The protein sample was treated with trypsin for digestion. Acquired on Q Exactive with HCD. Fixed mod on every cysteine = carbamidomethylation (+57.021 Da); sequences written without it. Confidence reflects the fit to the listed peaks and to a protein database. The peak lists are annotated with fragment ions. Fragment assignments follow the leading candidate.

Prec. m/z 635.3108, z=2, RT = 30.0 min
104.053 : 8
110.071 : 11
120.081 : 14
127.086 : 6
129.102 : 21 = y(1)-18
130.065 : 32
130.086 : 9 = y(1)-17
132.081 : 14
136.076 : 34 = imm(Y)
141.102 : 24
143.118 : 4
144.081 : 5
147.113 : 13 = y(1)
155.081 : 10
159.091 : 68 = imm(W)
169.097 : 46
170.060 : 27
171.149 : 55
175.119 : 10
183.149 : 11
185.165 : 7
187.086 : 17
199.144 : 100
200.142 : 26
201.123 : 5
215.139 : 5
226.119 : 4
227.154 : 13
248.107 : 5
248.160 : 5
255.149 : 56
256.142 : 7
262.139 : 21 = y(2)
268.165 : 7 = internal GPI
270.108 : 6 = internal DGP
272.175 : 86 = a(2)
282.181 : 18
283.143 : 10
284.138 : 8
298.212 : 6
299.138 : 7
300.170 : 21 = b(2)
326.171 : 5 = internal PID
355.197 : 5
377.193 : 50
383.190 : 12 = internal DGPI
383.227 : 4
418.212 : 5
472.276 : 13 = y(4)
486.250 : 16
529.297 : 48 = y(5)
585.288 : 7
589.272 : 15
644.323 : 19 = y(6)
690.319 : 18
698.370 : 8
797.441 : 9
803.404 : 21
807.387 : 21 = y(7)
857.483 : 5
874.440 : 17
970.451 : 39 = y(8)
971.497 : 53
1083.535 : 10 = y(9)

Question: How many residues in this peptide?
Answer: 10 residues.

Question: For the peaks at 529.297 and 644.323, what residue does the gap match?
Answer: The gap equals 115.026 and corresponds to aspartate (D), which has a residue mass of 115.027.

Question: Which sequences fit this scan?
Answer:
  WLYYDGPIDK - 99%